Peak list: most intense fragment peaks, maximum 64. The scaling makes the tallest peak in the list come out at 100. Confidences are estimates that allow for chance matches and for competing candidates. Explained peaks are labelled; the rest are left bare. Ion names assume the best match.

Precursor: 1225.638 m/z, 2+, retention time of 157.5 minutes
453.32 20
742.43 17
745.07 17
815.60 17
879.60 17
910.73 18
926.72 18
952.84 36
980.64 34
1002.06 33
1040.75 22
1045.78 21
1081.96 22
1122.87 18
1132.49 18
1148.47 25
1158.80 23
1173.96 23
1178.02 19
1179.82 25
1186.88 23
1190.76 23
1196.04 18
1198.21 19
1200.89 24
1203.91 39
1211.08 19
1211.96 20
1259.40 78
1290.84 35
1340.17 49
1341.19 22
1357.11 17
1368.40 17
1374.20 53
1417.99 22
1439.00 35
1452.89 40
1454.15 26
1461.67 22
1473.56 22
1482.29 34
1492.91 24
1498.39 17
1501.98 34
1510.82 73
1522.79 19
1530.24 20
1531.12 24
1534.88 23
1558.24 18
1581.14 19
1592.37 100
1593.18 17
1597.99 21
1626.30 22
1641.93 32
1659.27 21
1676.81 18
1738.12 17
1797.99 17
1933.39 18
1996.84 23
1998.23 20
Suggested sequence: unidentified
Neutral mass: 2449.261 Da

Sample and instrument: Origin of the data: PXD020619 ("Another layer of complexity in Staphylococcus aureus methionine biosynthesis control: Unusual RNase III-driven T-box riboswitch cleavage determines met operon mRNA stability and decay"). Sample organism: Staphylococcus aureus subsp. aureus str. Newman. Recorded for this sample: strain: Newman; material: cells; medium: chemically defined medium without methionine; treatment: methionine addition after methionine deprivation; dose: 10 mM methionine; time: 60 min after methionine addition; method: Orbitrap Elite, label-free. For digestion, trypsin was used. Fragmentation method: CID. Fragment masses are of low resolution, good to about 0.5 m/z.